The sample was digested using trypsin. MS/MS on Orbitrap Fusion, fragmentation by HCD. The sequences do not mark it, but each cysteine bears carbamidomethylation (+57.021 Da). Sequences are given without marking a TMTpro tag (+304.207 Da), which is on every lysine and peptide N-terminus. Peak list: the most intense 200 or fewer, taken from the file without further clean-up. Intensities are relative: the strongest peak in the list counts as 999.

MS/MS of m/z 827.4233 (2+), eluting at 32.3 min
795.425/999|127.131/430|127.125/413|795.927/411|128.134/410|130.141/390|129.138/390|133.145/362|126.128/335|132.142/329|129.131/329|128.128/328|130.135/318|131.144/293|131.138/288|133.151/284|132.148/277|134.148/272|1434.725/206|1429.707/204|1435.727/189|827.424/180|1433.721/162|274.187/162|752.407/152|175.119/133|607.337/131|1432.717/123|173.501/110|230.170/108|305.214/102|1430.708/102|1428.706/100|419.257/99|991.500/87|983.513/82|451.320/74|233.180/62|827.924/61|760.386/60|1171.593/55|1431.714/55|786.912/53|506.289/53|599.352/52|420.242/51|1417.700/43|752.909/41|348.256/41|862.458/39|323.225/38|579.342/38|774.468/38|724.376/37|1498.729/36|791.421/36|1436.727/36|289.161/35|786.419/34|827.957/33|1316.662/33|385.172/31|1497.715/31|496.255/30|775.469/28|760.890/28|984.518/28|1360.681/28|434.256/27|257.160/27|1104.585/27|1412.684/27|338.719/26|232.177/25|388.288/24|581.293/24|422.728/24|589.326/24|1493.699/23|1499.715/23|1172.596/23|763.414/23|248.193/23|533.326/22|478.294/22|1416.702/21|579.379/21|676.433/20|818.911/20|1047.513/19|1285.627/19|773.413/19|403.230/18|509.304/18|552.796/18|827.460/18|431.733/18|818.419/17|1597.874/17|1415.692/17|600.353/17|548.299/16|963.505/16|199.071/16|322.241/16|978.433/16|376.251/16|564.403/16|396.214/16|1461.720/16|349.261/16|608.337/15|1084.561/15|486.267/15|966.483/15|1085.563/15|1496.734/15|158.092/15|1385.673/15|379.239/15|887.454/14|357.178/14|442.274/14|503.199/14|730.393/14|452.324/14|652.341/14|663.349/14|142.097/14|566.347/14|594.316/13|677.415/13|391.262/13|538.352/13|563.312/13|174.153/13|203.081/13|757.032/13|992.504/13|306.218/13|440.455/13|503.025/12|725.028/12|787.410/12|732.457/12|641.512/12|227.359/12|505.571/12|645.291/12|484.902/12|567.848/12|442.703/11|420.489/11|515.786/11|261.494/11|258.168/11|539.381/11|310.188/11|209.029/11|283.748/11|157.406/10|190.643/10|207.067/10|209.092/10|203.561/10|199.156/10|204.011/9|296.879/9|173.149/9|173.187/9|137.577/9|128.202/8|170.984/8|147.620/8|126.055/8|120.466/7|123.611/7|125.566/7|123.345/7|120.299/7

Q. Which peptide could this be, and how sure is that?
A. NSTPSAELM(+15.99)EVR (99%)

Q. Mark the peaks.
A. 175.119: y1; 274.187: y2; 403.230: y3; 663.349: y5; 1047.513: y9; 419.257: b1; 506.289: b2; 607.337: b3; 791.421: b5; 862.458: b6; 991.500: b7; 1104.585: b8; 158.092: y1-NH3; 257.160: y2-NH3; 486.267: y4-CH4SO; 599.352: y5-CH4SO; 983.513: y9-CH4SO; 1084.561: y10-CH4SO; 1171.593: y11-CH4SO; 589.326: b3-H2O; 773.413: b5-H2O; 1316.662: b10-CH4SO; 1461.720: b11-H2O; 391.262: a1; 478.294: a2; 579.342: a3; 963.505: a7; 795.425: precursor-CH4SO^2+; 818.419: precursor-H2O^2+; 818.911: precursor-NH3^2+; 827.424: precursor^2+; 357.178: int(TPSA); 385.172: int(PSAE); 645.291: int(PSAELM(+15.99)); 305.214: tag ion; 126.128: reporter ion; 127.125: reporter ion; 127.131: reporter ion; 128.128: reporter ion; 128.134: reporter ion; 129.131: reporter ion; 129.138: reporter ion; 130.135: reporter ion; 130.141: reporter ion; 131.138: reporter ion; 131.144: reporter ion; 132.142: reporter ion; 132.148: reporter ion; 133.145: reporter ion; 133.151: reporter ion; 134.148: reporter ion; 306.218: tag ion 13C; 600.353: y5-CH4SO 13C; 608.337: b3 13C; 795.927: precursor-CH4SO^2+ 13C; 827.924: precursor^2+ 13C; 984.518: y9-CH4SO 13C; 992.504: b7 13C; 1085.563: y10-CH4SO 13C; 1172.596: y11-CH4SO 13C

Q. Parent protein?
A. Neurobeachin (Nbea, A0A8I6AP41), residues 846 to 857.

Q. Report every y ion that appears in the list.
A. y1, y2, y3, y5 and y9.

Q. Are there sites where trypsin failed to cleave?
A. None.

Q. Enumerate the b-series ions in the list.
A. b1, b2, b3, b5, b6, b7 and b8.